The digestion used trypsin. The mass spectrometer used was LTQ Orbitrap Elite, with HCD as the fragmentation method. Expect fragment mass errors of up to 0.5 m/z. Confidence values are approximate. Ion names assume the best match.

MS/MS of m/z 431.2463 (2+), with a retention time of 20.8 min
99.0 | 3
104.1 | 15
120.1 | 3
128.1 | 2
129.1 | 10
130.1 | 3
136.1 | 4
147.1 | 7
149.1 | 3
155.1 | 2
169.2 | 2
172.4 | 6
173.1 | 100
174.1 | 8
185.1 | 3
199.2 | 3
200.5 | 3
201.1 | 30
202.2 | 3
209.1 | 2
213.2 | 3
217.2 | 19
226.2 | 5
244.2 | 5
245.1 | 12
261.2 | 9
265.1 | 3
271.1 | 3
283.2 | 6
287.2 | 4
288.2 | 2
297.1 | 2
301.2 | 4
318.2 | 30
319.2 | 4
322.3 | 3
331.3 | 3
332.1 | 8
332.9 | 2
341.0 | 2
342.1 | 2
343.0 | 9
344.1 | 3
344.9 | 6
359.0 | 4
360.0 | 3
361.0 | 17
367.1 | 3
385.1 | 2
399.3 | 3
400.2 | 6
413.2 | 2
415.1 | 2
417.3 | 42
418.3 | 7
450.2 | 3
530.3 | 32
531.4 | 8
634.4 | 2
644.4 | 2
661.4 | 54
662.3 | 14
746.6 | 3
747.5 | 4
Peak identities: {"147.1": "y1 +K", "261.2": "y2 +N", "318.2": "y3 +G", "417.3": "y4 +V", "530.3": "y5 +I", "661.4": "y6 +M", "201.1": "b2 +SL", "332.1": "b3 +M", "129.1": "y1-H2O", "301.2": "y3-NH3", "399.3": "y4-H2O", "400.2": "y4-NH3", "173.1": "a2", "104.1": "imm M", "418.3": "y4 M+1", "531.4": "y5 M+1", "662.3": "y6 M+1"}
Best hit: SLMIVGNK
Match confidence: 0.99
Also possible: none close
Modified residues: none; Molecular formula: C37H68N10O11S; Calculated mass: 860.4790 Da; Error: -1.1 ppm; Backbone bonds with an ion: 6 of 7; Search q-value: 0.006; Species: Ruminiclostridium cellulolyticum; Order taken from the database: S1-L2